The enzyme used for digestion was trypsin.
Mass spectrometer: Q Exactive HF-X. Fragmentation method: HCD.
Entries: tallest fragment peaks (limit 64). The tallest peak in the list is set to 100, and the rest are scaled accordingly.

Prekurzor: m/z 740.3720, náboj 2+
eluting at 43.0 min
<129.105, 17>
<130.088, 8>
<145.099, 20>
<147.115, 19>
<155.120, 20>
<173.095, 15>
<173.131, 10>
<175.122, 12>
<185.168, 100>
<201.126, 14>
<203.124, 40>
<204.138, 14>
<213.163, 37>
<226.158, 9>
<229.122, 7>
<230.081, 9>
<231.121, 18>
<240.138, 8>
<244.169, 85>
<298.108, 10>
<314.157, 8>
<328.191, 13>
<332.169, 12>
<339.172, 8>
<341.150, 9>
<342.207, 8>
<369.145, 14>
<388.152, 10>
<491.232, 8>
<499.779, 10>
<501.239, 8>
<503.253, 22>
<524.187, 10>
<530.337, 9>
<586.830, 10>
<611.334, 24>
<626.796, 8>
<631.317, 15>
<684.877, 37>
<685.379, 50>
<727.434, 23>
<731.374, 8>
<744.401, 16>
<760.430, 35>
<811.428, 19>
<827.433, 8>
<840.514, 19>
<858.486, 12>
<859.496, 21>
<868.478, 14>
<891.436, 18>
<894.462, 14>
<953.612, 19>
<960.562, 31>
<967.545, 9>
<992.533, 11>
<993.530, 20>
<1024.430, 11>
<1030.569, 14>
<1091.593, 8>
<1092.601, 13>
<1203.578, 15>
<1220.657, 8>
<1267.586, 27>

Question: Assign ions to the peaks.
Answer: 185.168 (a2) | 244.169 (y2) | 213.163 (b2) | 1267.586 (y11) | 503.253 (y5) | 147.115 (y1) | 891.436 (y8) | 129.105 (y1-H2O) | 744.401 (y7) | 631.317 (y6) | 1203.578 (y11-CH4SO) | 328.191 (b3) | 388.152 (int QSGD) | 524.187 (int DNFM(+15.99)) | 226.158 (y2-H2O) | 827.433 (y8-CH4SO) | 731.374 (prec-H2O++) | 130.088 (y1-NH3)

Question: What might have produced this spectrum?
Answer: VIDNFM(+15.99)IQSGDPK (confident)

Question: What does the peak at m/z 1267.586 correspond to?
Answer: The peak at m/z 1267.586 belongs to y11, i.e. the last 11 residues (DNFMIQSGDPK), charge 1+.

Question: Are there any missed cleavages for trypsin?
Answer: None present.

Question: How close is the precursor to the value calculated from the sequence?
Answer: The deviation from the calculated m/z of 740.3610 is +14.8 ppm.

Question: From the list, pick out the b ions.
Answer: b2 and b3.